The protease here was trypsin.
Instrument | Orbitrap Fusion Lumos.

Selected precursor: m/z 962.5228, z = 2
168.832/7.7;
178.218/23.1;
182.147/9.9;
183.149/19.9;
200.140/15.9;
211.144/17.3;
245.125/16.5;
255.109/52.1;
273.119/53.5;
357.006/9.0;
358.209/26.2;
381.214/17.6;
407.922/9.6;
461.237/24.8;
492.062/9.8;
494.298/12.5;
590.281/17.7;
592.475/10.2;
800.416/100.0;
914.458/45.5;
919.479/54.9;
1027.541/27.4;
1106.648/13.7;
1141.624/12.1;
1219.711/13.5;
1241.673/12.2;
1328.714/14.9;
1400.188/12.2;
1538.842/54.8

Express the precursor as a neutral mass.
(m/z − 1.00728) × 2 = 1923.031 Da.

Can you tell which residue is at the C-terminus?
Lysine (K)

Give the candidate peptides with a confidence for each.
GTNIPLSTLLNPIEGQEK 99%

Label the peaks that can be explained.
183.149 internal-IP-CO | 211.144 internal-IP | 245.125 a3 | 255.109 b3-H2O | 273.119 b3 | 461.237 y4 | 590.281 y5 | 800.416 y7 | 914.458 y8 | 1027.541 y9 | 1241.673 y11 | 1328.714 y12 | 1538.842 y14

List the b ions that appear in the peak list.
b3.

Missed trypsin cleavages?
Zero.